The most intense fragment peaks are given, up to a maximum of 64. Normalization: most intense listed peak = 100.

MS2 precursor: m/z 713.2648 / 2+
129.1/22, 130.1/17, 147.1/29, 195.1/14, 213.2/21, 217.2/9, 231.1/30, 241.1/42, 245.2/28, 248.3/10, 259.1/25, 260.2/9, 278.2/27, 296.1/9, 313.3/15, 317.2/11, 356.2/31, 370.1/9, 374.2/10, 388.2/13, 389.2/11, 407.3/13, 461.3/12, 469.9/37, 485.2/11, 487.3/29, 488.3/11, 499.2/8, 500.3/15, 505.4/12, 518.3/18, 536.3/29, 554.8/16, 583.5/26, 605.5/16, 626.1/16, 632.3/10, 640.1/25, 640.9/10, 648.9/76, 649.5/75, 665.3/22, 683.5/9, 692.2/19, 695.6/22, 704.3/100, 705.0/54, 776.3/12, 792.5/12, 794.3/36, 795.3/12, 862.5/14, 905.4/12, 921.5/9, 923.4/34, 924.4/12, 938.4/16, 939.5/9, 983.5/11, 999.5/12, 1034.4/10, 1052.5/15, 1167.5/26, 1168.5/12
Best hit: EEDEEEEEEMK
Match probability: 99%
Competing matches: n/a
Elemental formula: C55H84N12O30S | Precursor mass error: +0.9 ppm | Backbone bonds with an ion: 10 of 10
Interpreted peaks: 147.1 [y1], 278.2 [y2], 407.3 [y3], 536.3 [y4], 665.3 [y5], 794.3 [y6], 923.4 [y7], 1052.5 [y8], 1167.5 [y9], 648.9 [y10²⁺], 259.1 [b2], 374.2 [b3], 632.3 [b5], 129.1 [y1-H2O], 518.3 [y4-H2O], 776.3 [y6-H2O], 905.4 [y7-H2O], 1034.4 [y8-H2O], 241.1 [b2-H2O], 356.2 [b3-H2O], 485.2 [b4-H2O], 231.1 [a2], 704.3 [precursor-H2O²⁺], 795.3 [y6 iso1], 924.4 [y7 iso1], 1168.5 [y9 iso1]

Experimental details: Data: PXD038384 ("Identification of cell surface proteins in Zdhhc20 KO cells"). Sample source (organism): Mus musculus. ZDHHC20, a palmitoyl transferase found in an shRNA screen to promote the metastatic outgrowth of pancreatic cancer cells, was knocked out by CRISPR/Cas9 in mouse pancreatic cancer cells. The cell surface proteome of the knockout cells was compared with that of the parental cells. Sample conditions: material: pancreatic cancer cells; genotype: wild type (parental); extract: cell surface biotinylation enrichment. The protease used was trypsin. For these measurements the instrument was Orbitrap Fusion Lumos and fragmentation was done by HCD. The fragment scans are low resolution (about ±0.5 m/z).